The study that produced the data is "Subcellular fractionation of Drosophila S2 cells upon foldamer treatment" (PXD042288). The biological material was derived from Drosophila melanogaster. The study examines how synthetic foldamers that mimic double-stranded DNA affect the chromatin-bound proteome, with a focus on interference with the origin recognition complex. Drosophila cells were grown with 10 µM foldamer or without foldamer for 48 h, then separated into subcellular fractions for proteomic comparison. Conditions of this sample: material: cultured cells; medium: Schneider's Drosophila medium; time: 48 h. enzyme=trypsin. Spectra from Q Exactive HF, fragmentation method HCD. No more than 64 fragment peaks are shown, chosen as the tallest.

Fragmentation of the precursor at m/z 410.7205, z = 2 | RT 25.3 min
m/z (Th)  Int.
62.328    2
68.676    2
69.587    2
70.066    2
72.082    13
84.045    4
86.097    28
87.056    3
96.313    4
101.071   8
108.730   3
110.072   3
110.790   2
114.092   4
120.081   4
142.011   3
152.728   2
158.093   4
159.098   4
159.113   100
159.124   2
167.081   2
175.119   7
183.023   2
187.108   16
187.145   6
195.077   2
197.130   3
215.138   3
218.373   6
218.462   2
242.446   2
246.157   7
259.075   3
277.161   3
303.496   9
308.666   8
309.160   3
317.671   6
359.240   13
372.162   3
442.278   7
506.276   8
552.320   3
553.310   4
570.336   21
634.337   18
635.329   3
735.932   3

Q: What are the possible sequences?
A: SVQM(ox)LAR
Confidence in the match: 0.99

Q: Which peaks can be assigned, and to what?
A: y1 (175.119), y2 (246.157), y3 (359.240), y4 (506.276), y5 (634.337), y5 2+ (317.671), b2 (187.108), y1-NH3 (158.093), y4-CH4SO (442.278), y5-CH4SO (570.336), y5-NH3 2+ (309.160), a2 (159.113), immonium V (72.082), immonium Q-NH3 (84.045), immonium L/I (86.097), immonium Q (101.071)

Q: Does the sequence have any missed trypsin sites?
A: The peptide contains none.

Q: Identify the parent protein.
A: GEO06356p1 (Uev1A, Q9VRL1), residues 104 to 110.

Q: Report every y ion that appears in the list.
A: y1, y2, y3, y4 and y5.

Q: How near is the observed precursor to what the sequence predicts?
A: The m/z should be 410.7209 in theory, so the error is -1.0 ppm.